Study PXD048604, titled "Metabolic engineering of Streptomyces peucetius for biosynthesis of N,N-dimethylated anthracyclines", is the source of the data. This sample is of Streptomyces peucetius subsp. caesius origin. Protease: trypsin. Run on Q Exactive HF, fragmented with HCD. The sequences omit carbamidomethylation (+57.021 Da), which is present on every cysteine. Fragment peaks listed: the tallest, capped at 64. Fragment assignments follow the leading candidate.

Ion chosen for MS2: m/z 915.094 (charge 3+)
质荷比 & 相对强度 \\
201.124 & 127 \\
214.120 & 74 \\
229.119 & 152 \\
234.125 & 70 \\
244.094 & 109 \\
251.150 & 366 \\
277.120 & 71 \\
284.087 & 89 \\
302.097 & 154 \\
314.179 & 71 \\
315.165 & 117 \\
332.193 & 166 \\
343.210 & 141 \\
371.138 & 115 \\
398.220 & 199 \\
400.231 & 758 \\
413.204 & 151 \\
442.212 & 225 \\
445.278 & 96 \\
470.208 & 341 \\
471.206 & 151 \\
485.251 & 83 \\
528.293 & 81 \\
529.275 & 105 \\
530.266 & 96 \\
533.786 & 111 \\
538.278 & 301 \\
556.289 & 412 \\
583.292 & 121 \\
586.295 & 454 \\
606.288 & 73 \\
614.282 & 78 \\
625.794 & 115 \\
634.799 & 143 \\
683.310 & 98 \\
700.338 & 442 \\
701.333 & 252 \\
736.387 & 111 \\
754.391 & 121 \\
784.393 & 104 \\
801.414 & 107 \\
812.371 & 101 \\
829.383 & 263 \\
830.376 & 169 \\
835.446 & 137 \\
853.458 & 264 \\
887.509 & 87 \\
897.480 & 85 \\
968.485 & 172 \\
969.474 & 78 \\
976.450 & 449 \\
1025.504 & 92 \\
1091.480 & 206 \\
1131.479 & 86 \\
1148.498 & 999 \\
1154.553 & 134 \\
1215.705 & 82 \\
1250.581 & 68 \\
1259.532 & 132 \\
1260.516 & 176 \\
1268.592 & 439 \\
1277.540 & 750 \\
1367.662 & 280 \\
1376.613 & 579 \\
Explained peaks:
| m/z | ion |
|---|---|
| 201.124 | TV internal |
| 214.120 | GGV internal |
| 229.119 | VE internal |
| 234.125 | b4-18^2+ |
| 244.094 | EN internal |
| 251.150 | b2 |
| 277.120 | FE internal |
| 284.087 | DGE-18 internal |
| 302.097 | DGE internal |
| 343.210 | y3 |
| 398.220 | b3 |
| 400.231 | y4 |
| 413.204 | PTVD internal |
| 485.251 | b4 |
| 528.293 | a5 |
| 529.275 | y5 |
| 538.278 | b5-18 |
| 556.289 | b5 |
| 586.295 | y6 |
| 606.288 | b12^2+ |
| 625.794 | b13-18^2+ |
| 634.799 | b13^2+ |
| 683.310 | y7-17 |
| 700.338 | y7 |
| 754.391 | b7 |
| 829.383 | y8 |
| 835.446 | b8-18 |
| 853.458 | b8 |
| 968.485 | b9 |
| 976.450 | y9 |
| 1025.504 | b10 |
| 1091.480 | y10 |
| 1131.479 | y11-17 |
| 1148.498 | y11 |
| 1154.553 | b11 |
| 1250.581 | b13-18 |
| 1259.532 | y12-18 |
| 1260.516 | y12-17 |
| 1268.592 | b13 |
| 1277.540 | y12 |
| 1367.662 | b14 |
| 1376.613 | y13 |
Proposed peptide: LHFSAPTVDGEGGVVEGDFENGEGPAR (confident)
Formula: C118H175N33O43
Monoisotopic mass: 2742.2522 Da
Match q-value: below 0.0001
Measured neutral mass: 2742.260 Da